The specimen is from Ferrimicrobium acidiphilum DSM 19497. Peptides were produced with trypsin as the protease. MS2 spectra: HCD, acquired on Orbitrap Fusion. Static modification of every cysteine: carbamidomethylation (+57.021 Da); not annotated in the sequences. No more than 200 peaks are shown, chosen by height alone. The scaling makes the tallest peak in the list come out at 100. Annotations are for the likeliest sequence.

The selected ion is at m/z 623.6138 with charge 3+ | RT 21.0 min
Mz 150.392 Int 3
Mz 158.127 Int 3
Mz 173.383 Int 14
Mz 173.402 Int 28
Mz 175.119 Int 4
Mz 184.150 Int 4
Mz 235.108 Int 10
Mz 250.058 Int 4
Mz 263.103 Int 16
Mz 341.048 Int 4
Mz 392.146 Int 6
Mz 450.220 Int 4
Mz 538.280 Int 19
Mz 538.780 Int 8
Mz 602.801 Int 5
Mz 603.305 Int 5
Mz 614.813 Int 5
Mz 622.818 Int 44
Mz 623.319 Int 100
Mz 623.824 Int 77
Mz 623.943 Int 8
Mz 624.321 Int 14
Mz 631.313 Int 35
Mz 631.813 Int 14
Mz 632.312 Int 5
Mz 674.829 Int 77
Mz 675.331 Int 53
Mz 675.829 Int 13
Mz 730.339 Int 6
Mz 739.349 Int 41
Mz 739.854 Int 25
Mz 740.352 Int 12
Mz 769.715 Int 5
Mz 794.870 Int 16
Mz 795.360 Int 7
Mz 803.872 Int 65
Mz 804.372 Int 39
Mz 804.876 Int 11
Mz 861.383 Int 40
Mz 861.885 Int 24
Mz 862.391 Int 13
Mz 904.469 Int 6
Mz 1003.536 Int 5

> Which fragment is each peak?
175.12 y1; 538.28 y10^2+; 602.80 y11^2+; 631.31 y12^2+; 674.83 y13^2+; 739.35 y14^2+; 803.87 y15^2+; 861.38 y16^2+; 263.10 b2; 392.15 b3; 730.34 y14-18^2+; 794.87 y15-18^2+; 795.36 y15-17^2+; 235.11 a2; 538.78 y10^2+ 13C; 603.31 y11^2+ 13C; 631.81 y12^2+ 13C; 632.31 y12^2+ 13C2; 675.33 y13^2+ 13C; 675.83 y13^2+ 13C2; 739.85 y14^2+ 13C; 740.35 y14^2+ 13C2; 804.37 y15^2+ 13C; 804.88 y15^2+ 13C2; 861.89 y16^2+ 13C; 862.39 y16^2+ 13C2

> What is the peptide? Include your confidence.
  FDEESGEGGTTAIDRER (0.99)